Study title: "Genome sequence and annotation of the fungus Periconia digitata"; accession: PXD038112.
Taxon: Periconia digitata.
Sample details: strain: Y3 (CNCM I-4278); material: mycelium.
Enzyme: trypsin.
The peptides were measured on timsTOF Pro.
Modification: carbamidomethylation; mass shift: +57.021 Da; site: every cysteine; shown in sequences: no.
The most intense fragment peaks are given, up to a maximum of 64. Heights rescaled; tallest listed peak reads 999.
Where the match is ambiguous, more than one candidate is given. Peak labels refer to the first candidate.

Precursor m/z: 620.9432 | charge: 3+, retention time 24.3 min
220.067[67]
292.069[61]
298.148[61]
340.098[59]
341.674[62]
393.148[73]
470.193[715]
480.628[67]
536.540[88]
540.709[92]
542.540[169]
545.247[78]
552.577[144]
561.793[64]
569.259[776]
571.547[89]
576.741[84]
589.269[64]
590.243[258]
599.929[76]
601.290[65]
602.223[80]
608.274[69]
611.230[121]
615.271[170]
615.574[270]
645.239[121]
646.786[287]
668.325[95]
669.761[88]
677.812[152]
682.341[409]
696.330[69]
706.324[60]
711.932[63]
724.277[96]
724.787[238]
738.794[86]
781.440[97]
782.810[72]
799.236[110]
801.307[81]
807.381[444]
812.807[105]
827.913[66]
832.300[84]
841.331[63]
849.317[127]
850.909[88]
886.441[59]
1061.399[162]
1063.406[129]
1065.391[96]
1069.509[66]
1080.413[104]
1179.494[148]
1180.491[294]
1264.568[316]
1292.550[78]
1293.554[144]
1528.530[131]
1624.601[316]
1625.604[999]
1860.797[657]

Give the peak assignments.
* 569.26 = y6
* 470.19 = y5
* 807.38 = y16++
* 682.34 = y7
* 1264.57 = a12
* 646.79 = b12++
* 590.24 = b11++
* 615.27 = precursor-NH3+++
* 1179.49 = b11
* 849.32 = b7
* 645.24 = b5
* 1080.41 = b10
* 668.33 = y14-H2O++
* 540.71 = b10++
* 850.91 = y17++
* 1292.55 = b12
* 545.25 = int. PYHF
* 696.33 = b13++
* 1069.51 = y12
* 341.67 = y7++
* 298.15 = y3

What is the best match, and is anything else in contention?
CSPYHFGSSGVIVGDAAH
Confidence: secure, 99%
Close rivals: none

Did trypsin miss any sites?
Zero missed sites.

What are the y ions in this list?
y3, y5, y6, y7, y12, y16 and y17.

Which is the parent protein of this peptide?
Kynurenine 3-monooxygenase (BNA4, A0A9W4UI02), residues 302 to 319.